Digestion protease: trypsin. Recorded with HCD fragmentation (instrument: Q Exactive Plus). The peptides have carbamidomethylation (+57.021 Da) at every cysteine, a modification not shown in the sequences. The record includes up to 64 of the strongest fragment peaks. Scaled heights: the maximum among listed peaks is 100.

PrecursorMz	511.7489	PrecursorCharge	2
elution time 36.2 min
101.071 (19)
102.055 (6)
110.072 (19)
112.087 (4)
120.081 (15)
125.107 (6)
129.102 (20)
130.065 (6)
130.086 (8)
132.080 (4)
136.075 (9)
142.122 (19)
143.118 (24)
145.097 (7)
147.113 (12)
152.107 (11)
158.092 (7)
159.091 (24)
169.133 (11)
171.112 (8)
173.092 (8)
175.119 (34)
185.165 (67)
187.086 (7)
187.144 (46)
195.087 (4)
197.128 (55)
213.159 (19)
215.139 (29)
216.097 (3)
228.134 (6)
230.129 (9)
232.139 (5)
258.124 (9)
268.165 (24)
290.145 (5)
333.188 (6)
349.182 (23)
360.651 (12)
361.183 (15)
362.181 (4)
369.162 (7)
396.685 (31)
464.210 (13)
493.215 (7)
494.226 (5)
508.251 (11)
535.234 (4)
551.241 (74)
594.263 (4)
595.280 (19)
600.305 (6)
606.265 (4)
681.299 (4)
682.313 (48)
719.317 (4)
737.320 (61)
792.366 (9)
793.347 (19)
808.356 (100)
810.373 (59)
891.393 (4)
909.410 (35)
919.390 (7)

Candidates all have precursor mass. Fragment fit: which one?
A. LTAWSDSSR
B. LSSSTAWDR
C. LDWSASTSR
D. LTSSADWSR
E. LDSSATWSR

A, that is, LTAWSDSSR. Matching the b and y ions to the spectrum gives 9 for A, 3 for B, 2 for C, 4 for D and 2 for E.

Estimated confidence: firm
Peak labels:
  808.356 y7
  551.241 y5
  737.320 y6
  197.128 b2-H2O
  187.144 a2
  909.410 y8
  175.119 y1
  215.139 b2
  159.091 immonium W
  268.165 b3-H2O
  349.182 y3
  464.210 y4
  360.651 y6-NH3++
  230.129 AW-CO internal
  258.124 AW internal
  173.092 TA internal
  369.162 y6++
  145.097 TA-CO internal
  158.092 y1-NH3
  112.087 immonium R-NH3
  891.393 y8-H2O
Another precursor seems to contribute: GIEIHGTAASTCTGR, charge 3, m/z 510.92; its peaks: b2 171.112, y2 232.139, y3 333.188, y4 493.215, y5 594.263, y6 681.299